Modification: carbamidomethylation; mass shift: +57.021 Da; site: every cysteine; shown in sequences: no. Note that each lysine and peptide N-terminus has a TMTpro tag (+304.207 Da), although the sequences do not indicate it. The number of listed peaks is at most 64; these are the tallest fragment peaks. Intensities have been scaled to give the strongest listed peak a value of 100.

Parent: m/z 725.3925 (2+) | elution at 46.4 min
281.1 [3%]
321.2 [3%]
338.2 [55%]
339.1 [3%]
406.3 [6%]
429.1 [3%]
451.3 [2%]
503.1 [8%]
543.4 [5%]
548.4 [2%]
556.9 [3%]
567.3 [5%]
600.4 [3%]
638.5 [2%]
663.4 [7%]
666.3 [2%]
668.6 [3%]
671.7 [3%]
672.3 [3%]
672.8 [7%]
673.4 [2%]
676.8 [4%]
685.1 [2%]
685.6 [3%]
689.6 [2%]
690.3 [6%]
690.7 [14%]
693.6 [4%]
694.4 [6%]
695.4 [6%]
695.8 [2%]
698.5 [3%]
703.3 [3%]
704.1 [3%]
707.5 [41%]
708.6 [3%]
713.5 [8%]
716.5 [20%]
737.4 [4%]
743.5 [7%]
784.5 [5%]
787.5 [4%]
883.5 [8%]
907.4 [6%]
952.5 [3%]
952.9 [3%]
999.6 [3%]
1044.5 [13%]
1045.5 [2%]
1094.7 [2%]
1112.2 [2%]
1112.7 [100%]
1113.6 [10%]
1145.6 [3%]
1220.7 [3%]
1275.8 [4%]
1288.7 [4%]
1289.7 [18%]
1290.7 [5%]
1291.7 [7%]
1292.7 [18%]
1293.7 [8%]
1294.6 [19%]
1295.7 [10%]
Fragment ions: y(2) +YR at 338.2, y(5) +GGD at 567.3, y(6) +V at 666.3, y(7) +A at 737.4, y(9) +GI at 907.4, y(10) +H at 1044.5, b(1) +T at 406.3, b(2) +H at 543.4, b(3) +G at 600.4, b(4) +I at 713.5, b(5) +A at 784.5, b(6) +V at 883.5, b(9) +GGD at 1112.7, b(10) +Y at 1275.8, y(2)-17 at 321.2, b(4)-18 at 695.4, b(9)-18 at 1094.7, precursor-18^2 at 716.5, y(10) 13C at 1045.5, b(9) 13C at 1113.6
ID: THGIAVGGDYR 0.99
Formula: C57[13C]7H101N17[15N]2O19 | Calculated monoisotopic mass: 1448.7697 Da | Precursor mass error: +0.5 ppm | Share of listed intensity explained: 50% | Precursor neutral mass: 1448.770 Da | Stretches of unproven order: G7-D9

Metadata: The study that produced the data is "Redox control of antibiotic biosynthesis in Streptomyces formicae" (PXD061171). The biological source of the sample is Streptomyces formicae. Experimental condition: material: whole-cell biomass; medium: SFM agar; time: 5 days growth. The enzyme used for digestion was trypsin. MS instrument: Orbitrap Eclipse | fragmentation: CID. MS2 resolution: low (0.5 m/z tolerance).